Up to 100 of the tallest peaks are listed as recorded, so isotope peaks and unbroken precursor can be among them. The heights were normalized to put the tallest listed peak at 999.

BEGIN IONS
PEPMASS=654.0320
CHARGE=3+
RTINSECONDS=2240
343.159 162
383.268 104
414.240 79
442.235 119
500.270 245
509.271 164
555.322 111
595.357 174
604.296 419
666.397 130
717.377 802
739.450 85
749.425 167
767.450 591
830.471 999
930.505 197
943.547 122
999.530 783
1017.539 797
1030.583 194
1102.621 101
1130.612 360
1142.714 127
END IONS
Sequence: ILRPDATYSILIDNVEK (very high, 99%)
Explained intensity: 90% | Bond coverage: 8 of 16 | Precursor neutral mass: 1959.074 Da | Peptide ends: one end was not made by the enzyme
Annotation: 500.270 b(9)-H2O++; 509.271 b(9)++; 595.357 b(5); 604.296 y(5); 666.397 b(6); 717.377 y(6); 739.450 a(7); 749.425 b(7)-H2O; 767.450 b(7); 830.471 y(7); 930.505 b(8); 943.547 y(8); 999.530 b(9)-H2O; 1017.539 b(9); 1030.583 y(9); 1102.621 a(10); 1130.612 b(10)

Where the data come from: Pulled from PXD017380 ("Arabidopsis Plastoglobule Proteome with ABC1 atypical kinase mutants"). This sample is of Arabidopsis thaliana origin. Sample details: strain: Col-0; time: 2.5 weeks growth; medium: soil, 16 hour photoperiod. The enzyme used for digestion was trypsin. Which instrument? Q Exactive.